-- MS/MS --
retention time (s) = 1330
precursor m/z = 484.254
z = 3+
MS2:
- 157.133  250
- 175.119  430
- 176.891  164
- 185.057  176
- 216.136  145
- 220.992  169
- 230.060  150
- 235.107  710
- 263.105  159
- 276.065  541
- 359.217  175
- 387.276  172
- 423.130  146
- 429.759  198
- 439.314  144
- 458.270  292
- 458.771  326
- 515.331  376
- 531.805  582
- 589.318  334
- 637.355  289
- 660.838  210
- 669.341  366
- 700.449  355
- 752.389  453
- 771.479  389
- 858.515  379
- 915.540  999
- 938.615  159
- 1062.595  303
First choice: LC[Carbamidomethyl]DFGSAK[Carbamidomethyl]QLVR [probable]
Modifications: carbamidomethylation on C2 and carbamidomethylation on K8 | Elemental formula: C62H103N19O19S | Calculated mass: 1449.7398 Da | Matched intensity: 65% | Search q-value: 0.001 | Measured neutral mass: 1449.740 Da | Order not shown by the fragments: L10-V11
Ion assignments:
175.12: y1+ +R
387.28: y3+ +LV
515.33: y4+ +Q
700.45: y5+ +K[Carbamidomethyl]
771.48: y6+ +A
858.52: y7+ +S
429.76: y7++
915.54: y8+ +G
458.27: y8++
1062.60: y9+ +F
531.81: y9++
589.32: y10++ +D
669.34: y11++ +C[Carbamidomethyl]
276.07: internal C[Carbamidomethyl]D
423.13: internal C[Carbamidomethyl]DF
458.77: y8++ 13C

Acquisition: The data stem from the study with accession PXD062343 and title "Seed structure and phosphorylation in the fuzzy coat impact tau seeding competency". This one is from Homo sapiens. Recorded for this sample: treatment: GSK3 beta kinase. The peptides result from digestion with trypsin. Acquisition: HCD on Orbitrap Exploris 480.